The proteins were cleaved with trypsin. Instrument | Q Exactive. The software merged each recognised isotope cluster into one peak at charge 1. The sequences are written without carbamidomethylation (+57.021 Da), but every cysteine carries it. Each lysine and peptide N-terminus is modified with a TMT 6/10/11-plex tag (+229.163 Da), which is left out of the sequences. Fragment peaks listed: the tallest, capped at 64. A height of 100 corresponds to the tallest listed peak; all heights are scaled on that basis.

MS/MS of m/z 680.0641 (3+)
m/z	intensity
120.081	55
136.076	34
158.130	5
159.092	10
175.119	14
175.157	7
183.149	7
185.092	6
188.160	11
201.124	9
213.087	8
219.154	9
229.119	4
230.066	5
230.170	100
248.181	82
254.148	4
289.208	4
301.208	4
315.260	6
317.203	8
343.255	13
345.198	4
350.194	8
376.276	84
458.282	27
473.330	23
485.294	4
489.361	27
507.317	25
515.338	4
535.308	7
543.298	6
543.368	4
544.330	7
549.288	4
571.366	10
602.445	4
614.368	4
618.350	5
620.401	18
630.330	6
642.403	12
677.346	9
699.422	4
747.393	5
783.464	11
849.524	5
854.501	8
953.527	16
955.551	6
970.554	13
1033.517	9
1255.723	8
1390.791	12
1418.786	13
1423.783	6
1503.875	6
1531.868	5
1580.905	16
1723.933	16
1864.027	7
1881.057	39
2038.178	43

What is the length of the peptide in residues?
The peptide is 14 residues long.

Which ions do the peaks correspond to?
376.276 = y1 +K, 507.317 = y2 +M, 620.401 = y3 +L, 783.464 = y4 +Y, 854.501 = y5 +A, 955.551 = y6 +T, 1580.905 = y12, 343.255 = b1 +L, 458.282 = b2 +D, 571.366 = b3 +L, 642.403 = b4 +A, 699.422 = b5 +G, 970.554 = b7 +RD, 1255.723 = b10 +LTA, 1418.786 = b11 +Y, 1531.868 = b12 +L, 953.527 = b7-NH3, 315.260 = a1, 543.368 = a3, 1390.791 = a11, 1503.875 = a12, 2038.178 = prec, 136.076 = immonium Y, 230.170 = intact tag

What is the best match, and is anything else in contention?
LDLAGRDLTAYLMK
Match confidence: 0.99
Alternatives: none

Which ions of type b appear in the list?
b1, b2, b3, b4, b5, b7, b10, b11 and b12.